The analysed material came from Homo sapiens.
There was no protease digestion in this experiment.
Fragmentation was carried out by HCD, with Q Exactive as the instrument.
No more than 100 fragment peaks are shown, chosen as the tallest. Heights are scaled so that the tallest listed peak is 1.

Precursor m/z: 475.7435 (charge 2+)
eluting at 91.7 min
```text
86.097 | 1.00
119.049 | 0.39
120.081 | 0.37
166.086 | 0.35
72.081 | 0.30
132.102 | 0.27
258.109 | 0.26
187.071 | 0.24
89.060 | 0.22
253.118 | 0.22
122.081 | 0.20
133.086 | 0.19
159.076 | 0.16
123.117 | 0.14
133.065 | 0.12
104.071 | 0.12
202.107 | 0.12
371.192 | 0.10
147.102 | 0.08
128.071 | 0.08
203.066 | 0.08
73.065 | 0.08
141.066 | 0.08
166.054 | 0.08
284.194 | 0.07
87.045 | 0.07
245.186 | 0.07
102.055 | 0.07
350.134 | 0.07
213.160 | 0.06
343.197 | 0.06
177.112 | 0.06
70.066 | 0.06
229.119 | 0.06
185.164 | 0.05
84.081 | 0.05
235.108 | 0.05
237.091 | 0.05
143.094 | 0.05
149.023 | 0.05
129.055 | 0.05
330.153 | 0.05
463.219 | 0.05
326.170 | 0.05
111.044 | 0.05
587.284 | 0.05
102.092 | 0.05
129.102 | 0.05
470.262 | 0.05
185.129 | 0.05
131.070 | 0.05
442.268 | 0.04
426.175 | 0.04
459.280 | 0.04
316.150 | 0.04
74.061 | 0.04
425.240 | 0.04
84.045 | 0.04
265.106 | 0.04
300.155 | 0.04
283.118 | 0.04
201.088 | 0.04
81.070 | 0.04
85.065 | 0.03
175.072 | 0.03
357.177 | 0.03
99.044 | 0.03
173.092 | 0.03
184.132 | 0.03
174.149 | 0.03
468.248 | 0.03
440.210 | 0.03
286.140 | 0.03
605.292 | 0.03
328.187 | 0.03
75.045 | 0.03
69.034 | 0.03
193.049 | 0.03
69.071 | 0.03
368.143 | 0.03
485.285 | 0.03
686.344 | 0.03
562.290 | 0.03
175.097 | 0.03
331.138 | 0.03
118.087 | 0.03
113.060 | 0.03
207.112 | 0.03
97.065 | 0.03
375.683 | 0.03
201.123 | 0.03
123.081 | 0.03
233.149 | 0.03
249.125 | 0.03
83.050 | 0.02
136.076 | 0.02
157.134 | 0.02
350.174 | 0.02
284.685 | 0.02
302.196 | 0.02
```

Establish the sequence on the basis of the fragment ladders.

Precursor m/z = 475.7435, charge = 2+, neutral mass = 949.472 Da.

y series, C-terminal end first, starting from the mass of water plus a proton (19.018):
y1 166.086: +147.068 = F
y2 253.118: +87.032 = S
y3 368.143: +115.025 = D
Intact peptide (MH+) less the final y ion: 582.34 = a stretch of undetermined residues

The b ladder begins at 1.007 (a proton) and is read from the N-terminus:
b ion 187.071: +186.064 = tentatively W, or A + D, or E + G, order unknown
b ion 258.109: +71.038 = A
b ion 371.192: +113.083 = L/I
b ion 470.262: +99.070 = V

Joining the ladders at b 470.262 and y 368.143: 113.08 = L/I

From these steps alone: {186.064}ALVLDSF. Each L may be isoleucine.

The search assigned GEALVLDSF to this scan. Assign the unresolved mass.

GE weighs 186.064, for the gap of 186.064.
Peptide mass: 949.476 Da (calculated).

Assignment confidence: high
Interpreted peaks: 72.081 (Imm-V), 84.045 (Imm-E-H2O), 86.097 (Imm-L/I), 102.055 (Imm-E), 120.081 (Imm-F), 159.076 (a2+), 166.086 (y1+), 187.071 (b2+), 235.108 (y2-H2O+), 253.118 (y2+), 258.109 (b3+), 316.150 (internal LDS), 328.187 (internal VLD), 343.197 (a4+), 350.134 (y3-H2O+), 368.143 (y3+), 371.192 (b4+), 442.268 (a5+), 463.219 (y4-H2O+), 470.262 (b5+), 562.290 (y5-H2O+)